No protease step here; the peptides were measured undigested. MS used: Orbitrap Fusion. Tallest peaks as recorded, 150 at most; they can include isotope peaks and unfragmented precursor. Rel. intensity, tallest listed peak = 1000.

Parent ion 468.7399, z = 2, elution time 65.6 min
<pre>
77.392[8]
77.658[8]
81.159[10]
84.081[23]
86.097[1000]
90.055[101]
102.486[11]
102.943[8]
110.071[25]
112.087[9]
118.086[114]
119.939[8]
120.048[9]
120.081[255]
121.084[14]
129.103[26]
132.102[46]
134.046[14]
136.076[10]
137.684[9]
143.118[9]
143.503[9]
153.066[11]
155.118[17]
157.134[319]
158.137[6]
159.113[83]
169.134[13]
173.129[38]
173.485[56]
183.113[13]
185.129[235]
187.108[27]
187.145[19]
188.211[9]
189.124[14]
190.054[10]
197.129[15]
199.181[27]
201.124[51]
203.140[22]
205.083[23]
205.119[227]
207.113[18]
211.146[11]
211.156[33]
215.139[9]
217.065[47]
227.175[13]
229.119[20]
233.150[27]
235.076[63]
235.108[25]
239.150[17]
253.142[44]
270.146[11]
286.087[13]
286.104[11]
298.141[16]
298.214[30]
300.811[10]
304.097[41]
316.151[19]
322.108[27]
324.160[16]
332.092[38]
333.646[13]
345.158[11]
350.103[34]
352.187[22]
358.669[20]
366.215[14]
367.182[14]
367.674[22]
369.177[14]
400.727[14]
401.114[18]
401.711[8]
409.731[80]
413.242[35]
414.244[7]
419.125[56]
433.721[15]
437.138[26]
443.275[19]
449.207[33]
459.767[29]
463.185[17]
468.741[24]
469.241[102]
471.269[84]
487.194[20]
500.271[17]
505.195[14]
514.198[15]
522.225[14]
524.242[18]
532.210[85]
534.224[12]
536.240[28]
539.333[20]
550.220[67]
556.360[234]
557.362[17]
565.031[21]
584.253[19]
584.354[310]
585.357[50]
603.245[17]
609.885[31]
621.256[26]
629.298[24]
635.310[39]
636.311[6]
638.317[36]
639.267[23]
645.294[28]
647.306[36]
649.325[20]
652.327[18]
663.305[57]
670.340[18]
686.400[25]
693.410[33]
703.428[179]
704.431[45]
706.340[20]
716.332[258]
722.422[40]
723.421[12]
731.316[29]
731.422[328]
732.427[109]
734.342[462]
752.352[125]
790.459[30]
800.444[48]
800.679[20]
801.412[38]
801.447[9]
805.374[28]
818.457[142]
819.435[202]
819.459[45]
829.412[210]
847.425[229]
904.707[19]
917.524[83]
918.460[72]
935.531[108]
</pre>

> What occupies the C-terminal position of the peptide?
Alanine (A).

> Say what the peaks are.
90.055 = y1 +A | 203.140 = y2 +L | 524.242 = y5 +SM(ox)S | 639.267 = y6 +D | 752.352 = y7 +I | 185.129 = b2 +AL | 298.214 = b3 +I | 413.242 = b4 +D | 500.271 = b5 +S | 647.306 = b6 +M(ox) | 734.342 = b7 +S | 847.425 = b8 +L | 621.256 = y6-H2O | 629.298 = b6-H2O | 670.340 = b7-CH4SO | 716.332 = b7-H2O | 829.412 = b8-H2O | 157.134 = a2 | 819.435 = a8 | 468.741 = parent 2+ | 173.129 = SL-CO internal | 183.113 = SL-H2O internal | 199.181 = LI-CO internal | 201.124 = SL internal | 217.065 = SM(ox)-H2O internal | 227.175 = LI internal | 229.119 = ID internal | 235.076 = SM(ox) internal | 298.141 = IDS-H2O internal | 304.097 = SM(ox)S-H2O internal | 316.151 = IDS internal | 322.108 = SM(ox)S internal | 332.092 = DSM(ox)-H2O internal | 350.103 = DSM(ox) internal | 437.138 = DSM(ox)S internal | 463.185 = IDSM(ox) internal | 86.097 = imm L/I | 158.137 = a2 M+1

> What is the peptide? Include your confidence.
ALIDSM(ox)SLA, 0.99
Likely interfering peptide: RVTGGIFSV, 2+, precursor 468.27. Ions: 118.086 = y1 | 205.119 = y2 | 352.187 = y3 | 414.244 = b4 | 471.269 = b5 | 584.354 = b6 | 731.422 = b7 | 818.457 = b8